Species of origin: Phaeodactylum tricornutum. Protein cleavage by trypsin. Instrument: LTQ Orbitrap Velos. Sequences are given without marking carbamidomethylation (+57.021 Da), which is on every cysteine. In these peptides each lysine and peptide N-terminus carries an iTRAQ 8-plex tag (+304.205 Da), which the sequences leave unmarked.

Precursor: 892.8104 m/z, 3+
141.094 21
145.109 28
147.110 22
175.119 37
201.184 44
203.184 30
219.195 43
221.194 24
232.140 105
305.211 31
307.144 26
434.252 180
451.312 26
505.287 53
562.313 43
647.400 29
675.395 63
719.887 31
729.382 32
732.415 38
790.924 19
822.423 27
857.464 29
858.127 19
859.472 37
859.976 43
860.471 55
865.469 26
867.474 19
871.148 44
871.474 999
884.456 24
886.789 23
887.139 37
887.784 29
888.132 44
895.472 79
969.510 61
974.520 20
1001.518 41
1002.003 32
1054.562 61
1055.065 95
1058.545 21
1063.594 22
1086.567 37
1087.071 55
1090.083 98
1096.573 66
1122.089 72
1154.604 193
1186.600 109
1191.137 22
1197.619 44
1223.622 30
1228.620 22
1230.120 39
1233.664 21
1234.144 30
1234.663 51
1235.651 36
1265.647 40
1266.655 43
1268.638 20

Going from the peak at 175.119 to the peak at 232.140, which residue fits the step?
Here the gap is 57.021, a match for glycine (G) with its residue mass of 57.021.

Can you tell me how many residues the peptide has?
The peptide has 23 residues.

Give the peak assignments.
871.474: precursor-CH4SO+++, 434.252: b1, 232.140: y2, 1090.083: y22-CH4SO++, 1055.065: y21-CH4SO++ iso1, 895.472: b6, 1122.089: y22++, 1096.573: y11, 675.395: b4, 969.510: y19-CH4SO++, 1054.562: y21-CH4SO++, 1087.071: y21++ iso1, 505.287: b2, 1234.663: y12-H2O, 562.313: b3, 1001.518: y19++, 732.415: b5, 175.119: y1, 1086.567: y21++, 887.139: precursor-NH3+++, 1235.651: y12-NH3, 729.382: y7, 305.211: cleaved tag, 719.887: y14++, 647.400: a4, 886.789: precursor-H2O+++, 974.520: b16++, 790.924: b12++

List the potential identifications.
EAGIGYPVM(ox)SVRPGNVPLSAEGR, very strong, 99%

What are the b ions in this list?
b1, b2, b3, b4, b5, b6, b12 and b16.